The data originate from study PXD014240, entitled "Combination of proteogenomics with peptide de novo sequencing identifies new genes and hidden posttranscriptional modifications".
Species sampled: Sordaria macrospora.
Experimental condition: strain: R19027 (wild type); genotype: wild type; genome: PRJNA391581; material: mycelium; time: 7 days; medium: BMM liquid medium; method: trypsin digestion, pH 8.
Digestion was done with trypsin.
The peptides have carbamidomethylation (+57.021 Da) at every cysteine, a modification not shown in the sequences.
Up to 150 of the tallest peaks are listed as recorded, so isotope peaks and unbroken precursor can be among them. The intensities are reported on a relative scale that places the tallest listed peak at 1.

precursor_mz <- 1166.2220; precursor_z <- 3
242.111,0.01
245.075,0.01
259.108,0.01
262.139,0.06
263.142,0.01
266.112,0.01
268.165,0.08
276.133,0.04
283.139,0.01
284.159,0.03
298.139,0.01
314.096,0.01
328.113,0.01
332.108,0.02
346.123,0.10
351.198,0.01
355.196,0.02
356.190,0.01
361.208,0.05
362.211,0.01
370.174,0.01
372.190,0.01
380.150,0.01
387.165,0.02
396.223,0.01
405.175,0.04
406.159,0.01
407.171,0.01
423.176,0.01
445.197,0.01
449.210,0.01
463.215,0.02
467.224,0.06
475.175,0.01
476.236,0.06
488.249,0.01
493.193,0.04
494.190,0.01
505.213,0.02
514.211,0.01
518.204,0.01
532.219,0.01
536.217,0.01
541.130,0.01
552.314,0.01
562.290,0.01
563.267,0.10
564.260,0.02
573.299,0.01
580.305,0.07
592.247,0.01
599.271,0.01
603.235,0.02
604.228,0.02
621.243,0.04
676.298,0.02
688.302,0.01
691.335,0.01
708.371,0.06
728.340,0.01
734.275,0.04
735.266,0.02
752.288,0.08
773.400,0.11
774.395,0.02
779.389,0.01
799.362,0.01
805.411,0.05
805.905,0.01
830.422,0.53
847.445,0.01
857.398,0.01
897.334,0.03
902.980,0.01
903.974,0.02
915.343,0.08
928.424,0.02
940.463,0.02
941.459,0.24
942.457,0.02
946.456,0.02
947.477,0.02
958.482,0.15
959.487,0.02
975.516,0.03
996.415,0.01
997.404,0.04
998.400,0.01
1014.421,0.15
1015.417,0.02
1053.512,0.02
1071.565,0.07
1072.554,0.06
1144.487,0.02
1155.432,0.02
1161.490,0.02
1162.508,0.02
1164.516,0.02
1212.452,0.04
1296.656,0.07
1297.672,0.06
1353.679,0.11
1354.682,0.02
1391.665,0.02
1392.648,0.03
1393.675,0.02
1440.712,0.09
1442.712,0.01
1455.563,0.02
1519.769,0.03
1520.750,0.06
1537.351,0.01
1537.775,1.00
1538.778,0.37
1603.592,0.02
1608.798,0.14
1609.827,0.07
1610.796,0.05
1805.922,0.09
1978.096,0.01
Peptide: SEEFQMYVFSLDESPVAPSGPQIQGPLSDVDK
Confidence: 0.99
Next best: nothing close
Molecular formula: C155H234N36O54S | Theoretical neutral mass: 3495.6392 Da | Precursor mass error: +1.4 ppm | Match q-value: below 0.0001 | Protein: ubiquitinyl hydrolase 1 (SMACR_08750, A0A8S9A009) | Location: 387-418 | Organism: Sordaria macrospora | Measured neutral mass: 3495.644 Da
Labelled peaks: internal PSG at 242.111, internal DE at 245.075, y2 at 262.139, y2 M+1 at 263.142, internal PVA at 268.165, internal FQ at 276.133, internal GPQ at 283.139, internal SPV at 284.159, internal DES-H2O at 314.096, b3-H2O at 328.113, internal DES at 332.108, b3 at 346.123, internal SPVA at 355.196, y3 at 361.208, y3 M+1 at 362.211, internal SGPQ at 370.174, internal EFQ-H2O at 387.165, internal GPQI at 396.223, internal EFQ at 405.175, internal EEF at 406.159, internal FQM at 407.171, internal FSLD at 463.215, internal PSGPQ at 467.224, b4-H2O at 475.175, y4 at 476.236, b4 at 493.193, internal EFQM at 536.217, y5 at 563.267, internal PSGPQI at 580.305, b5-H2O at 603.235, b5-NH3 at 604.228, b5 at 621.243, b6-H2O at 734.275, b6-NH3 at 735.266, b6 at 752.288, y7 at 773.400, y8 at 830.422, b7-H2O at 897.334, y18^2 at 902.980, b7 at 915.343, y9-H2O at 940.463, y9-NH3 at 941.459, y9-NH3 M+1 at 942.457, y9 at 958.482, y9 M+1 at 959.487, b8-H2O at 996.415, b8-NH3 at 997.404, b8-NH3 M+1 at 998.400, b8 at 1014.421, b8 M+1 at 1015.417, y10 at 1071.565, b9 at 1161.490, y12 at 1296.656, y13 at 1353.679, y13 M+1 at 1354.682, y14 at 1440.712, y15-H2O at 1519.769, y15-NH3 at 1520.750, y15 at 1537.775, y15 M+1 at 1538.778, y16 at 1608.798